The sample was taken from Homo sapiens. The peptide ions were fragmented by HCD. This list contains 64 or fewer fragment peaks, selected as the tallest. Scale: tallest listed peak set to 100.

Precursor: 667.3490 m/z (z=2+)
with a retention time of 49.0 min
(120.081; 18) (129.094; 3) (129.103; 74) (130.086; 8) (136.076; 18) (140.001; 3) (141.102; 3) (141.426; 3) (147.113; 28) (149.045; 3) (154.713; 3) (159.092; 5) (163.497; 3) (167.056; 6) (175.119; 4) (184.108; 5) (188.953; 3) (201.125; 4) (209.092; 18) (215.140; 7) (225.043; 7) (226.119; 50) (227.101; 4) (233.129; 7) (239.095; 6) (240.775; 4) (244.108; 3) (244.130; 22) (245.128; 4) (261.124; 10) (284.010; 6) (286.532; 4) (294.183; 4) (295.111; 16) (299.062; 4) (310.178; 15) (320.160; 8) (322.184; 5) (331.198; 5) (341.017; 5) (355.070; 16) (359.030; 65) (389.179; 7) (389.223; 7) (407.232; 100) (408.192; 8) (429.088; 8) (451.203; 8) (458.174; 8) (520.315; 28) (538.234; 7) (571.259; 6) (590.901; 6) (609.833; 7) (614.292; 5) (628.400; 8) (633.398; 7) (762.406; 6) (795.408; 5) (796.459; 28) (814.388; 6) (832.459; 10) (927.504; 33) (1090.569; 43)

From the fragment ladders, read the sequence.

Precursor m/z 667.3490 at 2+ works out to 1332.683 Da neutral mass.

Beginning at water plus a proton (19.018), read the y ions from the C-terminus:
y1 147.113: +128.095 = K
y2 310.178: +163.065 = Y
y3 407.232: +97.054 = P
y4 520.315: +113.083 = L/I
y5 633.398: +113.083 = L/I
y6 796.459: +163.061 = Y
y7 927.504: +131.045 = M
y8 1090.569: +163.065 = Y
Between the last y ion and the whole peptide (MH+): 243.12 = a gap consistent with D + K, or R + S

For the b series, read from the N-terminus and start from a proton (1.007):
b2 244.130: +243.123 = a gap consistent with D + K, or R + S
b4 538.234: +294.104 = a gap consistent with F + M(+15.99), or M + Y
b6 814.388: +276.154 = a gap consistent with L/I + Y

Combined: {243.123}YMYLLPYK. These steps give only the mass of each gap. L is written for L/I.

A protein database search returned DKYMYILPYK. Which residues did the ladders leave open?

DK weighs 243.122, for the gap of 243.123.
Peptide mass: 1332.679 Da (calculated).

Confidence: 99%
Fragment matches:
* 129.103 = y1-H2O
* 130.086 = y1-NH3
* 136.076 = imm. Y
* 147.113 = y1
* 226.119 = b2-H2O
* 227.101 = b2-NH3
* 233.129 = internal PY-CO
* 244.130 = b2
* 261.124 = internal PY
* 295.111 = internal YM
* 310.178 = y2
* 389.179 = b3-H2O
* 407.232 = y3
* 458.174 = internal YMY
* 520.315 = y4
* 538.234 = b4
* 571.259 = internal YMYI
* 609.833 = y9++
* 633.398 = y5
* 796.459 = y6
* 814.388 = b6
* 927.504 = y7
* 1090.569 = y8